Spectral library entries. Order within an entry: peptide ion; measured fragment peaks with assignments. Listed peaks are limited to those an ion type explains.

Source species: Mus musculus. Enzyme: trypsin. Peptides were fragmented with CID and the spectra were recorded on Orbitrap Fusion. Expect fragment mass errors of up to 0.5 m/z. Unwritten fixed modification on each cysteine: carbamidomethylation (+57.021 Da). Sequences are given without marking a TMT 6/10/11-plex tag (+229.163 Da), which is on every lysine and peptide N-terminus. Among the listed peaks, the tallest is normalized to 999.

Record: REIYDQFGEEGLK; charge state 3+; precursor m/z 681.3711
376.3 124 y1
396.5 30 b4^2+
454.0 999 b5^2+
489.5 54 y2
518.0 106 b6^2+
546.5 219 y3
547.5 65 y3 isotope
591.4 67 b7^2+
620.1 100 b8^2+
657.4 38 y4-H2O
675.6 136 y4
676.5 16 y4 isotope
749.2 237 b10^2+
777.9 195 b11^2+
861.6 81 y6
862.6 48 y6 isotope
906.7 92 b5
907.6 38 b5 isotope
1034.7 35 b6
1035.7 24 b6 isotope
1119.7 117 y8-NH3
1120.8 33 y8-NH3 isotope
1136.7 120 y8
1137.7 58 y8 isotope
Reliability: confident

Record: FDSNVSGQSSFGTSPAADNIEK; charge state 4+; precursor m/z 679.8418
376.4 208 y1
505.4 910 y2
506.3 143 y2 isotope
544.1 228 y8^2+
576.4 362 b9^2+
587.7 187 y9^2+
618.4 75 y3
638.0 86 y10^2+
666.6 999 y11^2+
693.5 212 b4 or b11^2+
722.2 149 b12^2+
732.3 602 y4
733.3 57 y4 isotope
740.2 564 y12^2+
763.6 121 b13-H2O^2+
772.6 233 b13^2+
783.7 216 y13^2+
792.6 257 b5
793.5 99 b5 isotope
807.2 171 b14-H2O^2+
816.2 121 b14^2+
827.3 254 y14^2+
879.6 82 b6
926.6 49 b17-H2O^2+
935.8 63 b17^2+
1050.4 125 b19^2+
1064.6 57 b8
Reliability: confident

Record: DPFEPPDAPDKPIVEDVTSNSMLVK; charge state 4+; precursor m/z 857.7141
345.3 81 b1
376.4 970 y1
377.4 127 y1 isotope
475.5 999 y2
476.4 128 y2 isotope
588.5 732 y3
718.6 960 b4
719.6 428 y4
720.6 81 y4 isotope
806.8 172 y5
834.5 346 b11^2+
920.7 136 y6
939.6 160 b13^2+
989.1 228 b14^2+
1027.6 133 b7
1053.5 372 b15^2+
1098.7 173 b8
1111.4 300 b16^2+
1161.0 729 b17^2+
1211.5 460 b18^2+
1311.8 74 b20^2+
1355.3 206 b21^2+
Reliability: confident